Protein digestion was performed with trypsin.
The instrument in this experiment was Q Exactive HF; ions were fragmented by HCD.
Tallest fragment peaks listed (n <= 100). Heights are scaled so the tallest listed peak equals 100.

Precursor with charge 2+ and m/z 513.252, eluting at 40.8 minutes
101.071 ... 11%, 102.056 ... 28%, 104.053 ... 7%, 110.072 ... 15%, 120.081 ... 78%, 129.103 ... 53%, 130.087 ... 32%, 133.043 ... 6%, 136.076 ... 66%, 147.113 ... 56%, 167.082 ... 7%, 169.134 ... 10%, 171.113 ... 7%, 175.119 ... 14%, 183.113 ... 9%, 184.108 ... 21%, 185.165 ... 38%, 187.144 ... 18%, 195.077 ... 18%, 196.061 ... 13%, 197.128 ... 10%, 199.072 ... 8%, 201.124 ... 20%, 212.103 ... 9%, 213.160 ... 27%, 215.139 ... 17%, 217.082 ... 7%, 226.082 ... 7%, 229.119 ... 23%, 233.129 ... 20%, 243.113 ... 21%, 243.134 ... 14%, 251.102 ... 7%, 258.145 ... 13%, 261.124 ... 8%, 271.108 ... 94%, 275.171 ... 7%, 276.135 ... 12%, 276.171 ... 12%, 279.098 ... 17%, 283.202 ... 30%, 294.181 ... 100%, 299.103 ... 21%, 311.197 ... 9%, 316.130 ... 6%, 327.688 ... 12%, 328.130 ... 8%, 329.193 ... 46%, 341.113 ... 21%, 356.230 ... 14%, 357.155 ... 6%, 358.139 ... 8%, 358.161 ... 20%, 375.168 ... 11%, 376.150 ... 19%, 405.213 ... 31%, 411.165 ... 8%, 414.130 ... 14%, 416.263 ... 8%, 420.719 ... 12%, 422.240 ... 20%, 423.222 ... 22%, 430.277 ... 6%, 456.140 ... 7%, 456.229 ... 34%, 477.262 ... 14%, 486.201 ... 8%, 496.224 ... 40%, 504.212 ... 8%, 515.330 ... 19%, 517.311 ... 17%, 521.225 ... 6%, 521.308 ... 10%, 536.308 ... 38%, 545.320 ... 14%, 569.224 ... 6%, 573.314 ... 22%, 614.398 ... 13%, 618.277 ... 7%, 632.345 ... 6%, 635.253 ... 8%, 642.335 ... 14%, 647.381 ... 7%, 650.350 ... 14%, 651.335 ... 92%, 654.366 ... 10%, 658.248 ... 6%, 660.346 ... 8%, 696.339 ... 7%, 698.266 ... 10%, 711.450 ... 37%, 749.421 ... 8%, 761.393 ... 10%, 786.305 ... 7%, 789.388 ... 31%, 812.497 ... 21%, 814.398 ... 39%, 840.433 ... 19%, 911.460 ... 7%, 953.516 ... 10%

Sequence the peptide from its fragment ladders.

The precursor sits at m/z 513.252 with charge 2+, so the neutral mass is 1024.489 Da.

y series, C-terminal end first, starting from the mass of water plus a proton (19.018):
y1 147.113: +128.095 = K
y2 294.181: +147.068 = F
y3 423.222: +129.041 = E
y4 536.308: +113.086 = L/I
y5 651.335: +115.027 = D
y6 814.398: +163.063 = Y
y7 911.460: +97.062 = P
Intact peptide (MH+) less the final y ion: 114.04 = N

b-ion series, N-terminus onward, starting at 1.007 (a proton):
b2 212.103: +211.096 = a gap, perhaps N + P
b3 375.168: +163.065 = Y

The assignment is NPYDIEFK, and calculation gives its mass as 1024.487 Da. The ladders do not distinguish L from I.

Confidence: 99%
Assigned peaks: [(102.056, "E immonium"), (120.081, "F immonium"), (129.103, "y1-H2O"), (130.087, "y1-NH3"), (136.076, "Y immonium"), (147.113, "y1"), (184.108, "a2"), (195.077, "b2-NH3"), (212.103, "b2"), (276.171, "y2-H2O"), (294.181, "y2"), (357.155, "b3-H2O"), (358.139, "b3-NH3"), (358.161, "internal DIE"), (375.168, "b3"), (376.150, "internal PYD"), (405.213, "y3-H2O"), (423.222, "y3"), (456.229, "y7++"), (521.225, "internal YDIE"), (536.308, "y4"), (618.277, "internal PYDIE"), (651.335, "y5"), (814.398, "y6"), (911.460, "y7")]